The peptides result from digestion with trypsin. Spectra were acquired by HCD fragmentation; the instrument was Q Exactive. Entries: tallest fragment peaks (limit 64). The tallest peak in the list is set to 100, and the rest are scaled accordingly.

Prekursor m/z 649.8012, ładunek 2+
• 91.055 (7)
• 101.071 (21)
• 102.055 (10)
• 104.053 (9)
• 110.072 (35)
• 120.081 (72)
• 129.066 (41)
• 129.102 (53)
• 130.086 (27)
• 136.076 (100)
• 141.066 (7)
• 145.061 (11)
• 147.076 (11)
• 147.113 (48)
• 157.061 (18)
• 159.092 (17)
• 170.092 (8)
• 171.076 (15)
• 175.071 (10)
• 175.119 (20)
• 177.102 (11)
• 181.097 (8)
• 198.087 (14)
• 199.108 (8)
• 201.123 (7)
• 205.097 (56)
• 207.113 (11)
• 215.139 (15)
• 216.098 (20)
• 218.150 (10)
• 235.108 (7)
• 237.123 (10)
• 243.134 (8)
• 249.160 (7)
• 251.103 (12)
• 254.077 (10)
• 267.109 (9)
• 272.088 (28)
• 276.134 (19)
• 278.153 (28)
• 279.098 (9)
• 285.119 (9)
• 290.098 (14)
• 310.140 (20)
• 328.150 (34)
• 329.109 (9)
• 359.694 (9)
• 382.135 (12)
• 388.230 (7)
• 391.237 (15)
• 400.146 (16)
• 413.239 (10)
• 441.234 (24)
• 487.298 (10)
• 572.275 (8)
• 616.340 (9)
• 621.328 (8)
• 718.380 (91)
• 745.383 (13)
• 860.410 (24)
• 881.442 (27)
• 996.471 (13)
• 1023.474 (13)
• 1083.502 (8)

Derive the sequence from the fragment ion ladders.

Precursor record: m/z 649.8012 | charge 2+ | neutral mass 1297.588 Da.

Reading the y ions from the C-terminus, with water plus a proton (19.018) as the start:
y1 147.113: +128.095 = K
y2 278.153: +131.040 = M
y3 391.237: +113.084 = L/I
y5 621.328: +230.091 = a gap, perhaps E + T, or M + V
y6 718.380: +97.052 = P
y7 881.442: +163.062 = Y
y8 996.471: +115.029 = perhaps D
y9 1083.502: +87.031 = S
From the final y ion to the whole peptide (MH+): 215.09 = a gap, perhaps N + T, or Q + S

The b ladder begins at 1.007 (a proton) and is read from the N-terminus:
b(n) 129.066: +128.059 = a gap, perhaps Q, or A + G
b(n) 216.098: +87.032 = S

From these steps alone: [gap 128.059]SS[gap 115.029]YP[gap 230.091]LMK. Any L could be I.

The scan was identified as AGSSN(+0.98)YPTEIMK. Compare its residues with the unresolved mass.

The gap of 128.059 is AG, calculated 128.059.
The gap of 115.029 is N(+0.98), calculated 115.027.
The gap of 230.091 is TE, calculated 230.090.
Calculated mass 1297.586 Da; observed 1297.588 Da.

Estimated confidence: 99%
Assigned peaks:
- a2, 101.07
- E immonium, 102.06
- M immonium, 104.05
- b2, 129.07
- y1-H2O, 129.10
- y1-NH3, 130.09
- Y immonium, 136.08
- int. GS, 145.06
- int. SS-CO, 147.08
- y1, 147.11
- int. SS-H2O, 157.06
- int. SS, 175.07
- int. PT-H2O, 181.10
- b3-H2O, 198.09
- int. PT, 199.11
- int. EI-CO, 215.14
- b3, 216.10
- int. EI, 243.13
- int. N(+0.98)Y-CO, 251.10
- int. SSN(+0.98)-H2O, 272.09
- y2, 278.15
- int. N(+0.98)Y, 279.10
- b4-H2O, 285.12
- int. SSN(+0.98), 290.10
- int. PTE-H2O, 310.14
- int. PTE, 328.15
- y6++, 359.69
- y3, 391.24
- b5-H2O, 400.15
- int. PTEI, 441.23
- int. PTEIM, 572.28
- y5, 621.33
- y6, 718.38
- y7, 881.44
- y8, 996.47
- y9, 1083.50